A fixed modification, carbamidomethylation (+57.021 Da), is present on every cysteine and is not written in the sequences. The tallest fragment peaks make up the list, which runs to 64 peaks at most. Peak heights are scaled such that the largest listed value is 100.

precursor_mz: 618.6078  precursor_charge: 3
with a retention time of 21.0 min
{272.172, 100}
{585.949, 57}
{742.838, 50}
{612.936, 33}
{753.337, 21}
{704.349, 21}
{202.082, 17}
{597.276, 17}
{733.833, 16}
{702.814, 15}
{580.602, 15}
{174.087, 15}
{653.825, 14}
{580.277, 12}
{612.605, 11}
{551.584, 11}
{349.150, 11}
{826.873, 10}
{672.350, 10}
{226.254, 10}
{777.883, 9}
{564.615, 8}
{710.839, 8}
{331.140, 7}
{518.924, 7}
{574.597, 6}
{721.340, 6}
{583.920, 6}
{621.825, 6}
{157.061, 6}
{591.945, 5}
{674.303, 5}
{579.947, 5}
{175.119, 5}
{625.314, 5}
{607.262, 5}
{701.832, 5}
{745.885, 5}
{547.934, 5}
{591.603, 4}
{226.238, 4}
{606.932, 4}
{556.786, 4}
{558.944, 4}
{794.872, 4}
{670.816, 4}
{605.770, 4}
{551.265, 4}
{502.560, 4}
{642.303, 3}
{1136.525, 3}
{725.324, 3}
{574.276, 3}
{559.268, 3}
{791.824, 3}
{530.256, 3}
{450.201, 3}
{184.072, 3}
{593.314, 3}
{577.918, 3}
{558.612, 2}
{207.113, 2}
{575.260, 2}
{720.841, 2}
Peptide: NSFTGHGM(ox)GDRPKT(ph)PR
Confidence: probable
Not ruled out: nothing close
Molecular formula: C73H117N26O27PS
Calculated monoisotopic mass: 1852.8040 Da
Bonds covered: 7 of 15
Measured neutral mass: 1852.802 Da
Order not shown by the fragments: N1-S2, G7-T14
Marked peaks: a2 (174.087); y1 (175.119); b2-H2O (184.072); b2 (202.082); y2 (272.172); b3-H2O (331.140); b3 (349.150); b4 (450.201); y13^3+ (502.560); y14^3+ (551.584); y10-H3PO4^2+ (556.786); prec-H3PO4^3+ (585.949); prec-CH4SO^3+ (597.276); y10^2+ (605.770); prec-H2O^3+ (612.605); prec-NH3^3+ (612.936); y11-H3PO4^2+ (625.314); y11-CH4SO^2+ (642.303); y12-H3PO4^2+ (653.825); y12-CH4SO^2+ (670.816); y11^2+ (674.303); y12^2+ (702.814); y13-H3PO4^2+ (704.349); y13-CH4SO^2+ (721.340); b14-H3PO4^2+ (742.838); y13^2+ (753.337); y14-H3PO4^2+ (777.883); b14^2+ (791.824); y14-CH4SO^2+ (794.872); y14^2+ (826.873)

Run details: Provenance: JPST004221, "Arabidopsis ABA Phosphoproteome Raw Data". The sample was sourced from Arabidopsis thaliana. Experimental condition: strain: Col-0; genotype: wild type; material: root; treatment: abscisic acid (ABA); dose: 50 µM; time: 0 min; extract: phosphopeptide enrichment (HAMMOC). Digestion: trypsin. Acquisition: HCD on Q Exactive.